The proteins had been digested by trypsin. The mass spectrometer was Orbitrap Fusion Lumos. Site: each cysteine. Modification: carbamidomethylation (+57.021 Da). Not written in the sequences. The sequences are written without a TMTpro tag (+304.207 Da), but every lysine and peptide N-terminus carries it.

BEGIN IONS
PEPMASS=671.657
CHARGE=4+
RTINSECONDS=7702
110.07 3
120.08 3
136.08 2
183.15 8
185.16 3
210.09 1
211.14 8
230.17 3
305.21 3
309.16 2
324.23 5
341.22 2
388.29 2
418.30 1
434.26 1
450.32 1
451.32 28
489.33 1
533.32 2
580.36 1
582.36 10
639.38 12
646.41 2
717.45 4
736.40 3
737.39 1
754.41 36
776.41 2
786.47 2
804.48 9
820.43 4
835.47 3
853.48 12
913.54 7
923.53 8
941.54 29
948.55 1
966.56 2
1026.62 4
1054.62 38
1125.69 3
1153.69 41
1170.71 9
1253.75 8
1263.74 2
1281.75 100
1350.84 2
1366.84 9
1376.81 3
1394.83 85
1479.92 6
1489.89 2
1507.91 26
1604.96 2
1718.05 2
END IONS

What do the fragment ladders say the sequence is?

The precursor at m/z 671.657 with charge 4+ has a neutral mass of 2682.599 Da.

With water plus a proton (19.018) as the starting point, the y ladder from the C-terminus reads:
y1 451.32: +432.30 = K(+304.21)
y2 582.36: +131.04 = M
y3 639.38: +57.02 = G
y4 754.41: +115.03 = perhaps D
y5 853.48: +99.07 = V
y6 966.56: +113.08 = L/I
Last y ion to MH+: 1717.05 = a gap (residues unknown)

With a proton (1.007) as the starting point, the b ladder from the N-terminus reads:
b1 434.26: +433.25 = E with the terminal +304.21
b2 533.32: +99.06 = V
b3 646.41: +113.09 = L/I
b4 717.45: +71.04 = A
b5 804.48: +87.03 = S
b6 941.54: +137.06 = H
b7 1054.62: +113.08 = L/I
b8 1153.69: +99.07 = V
b9 1281.75: +128.06 = Q
b10 1394.83: +113.08 = L/I
b11 1507.91: +113.08 = L/I
b12 1604.96: +97.05 = P
b13 1718.05: +113.09 = L/I

These singly charged ions give only part of the sequence: EVLASHLVQLLPLLV<115.03>GMK. I and L are not distinguished.

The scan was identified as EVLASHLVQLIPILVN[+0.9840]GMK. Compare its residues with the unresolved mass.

The gap of 115.03 is N[+0.9840], calculated 115.027.
The peptide's calculated mass is 2682.600 Da.

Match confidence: confident
Marked peaks: H immonium at 110.07 | internal IP-28 at 183.15 | internal IP at 211.14 | whole tag at 305.21 | internal LIP at 324.23 | internal LVQ at 341.22 | b1 at 434.26 | y1 at 451.32 | b2 at 533.32 | y2 at 582.36 | y3 at 639.38 | b3 at 646.41 | b4 at 717.45 | y4-18 at 736.40 | y4-17 at 737.39 | y4 at 754.41 | b5-18 at 786.47 | b5 at 804.48 | y5 at 853.48 | a6 at 913.54 | b6-18 at 923.53 | b6 at 941.54 | y6 at 966.56 | a7 at 1026.62 | b7 at 1054.62 | a8 at 1125.69 | b8 at 1153.69 | a9 at 1253.75 | b9-18 at 1263.74 | b9 at 1281.75 | a10 at 1366.84 | b10-18 at 1376.81 | b10 at 1394.83 | a11 at 1479.92 | b11-18 at 1489.89 | b11 at 1507.91 | b12 at 1604.96 | b13 at 1718.05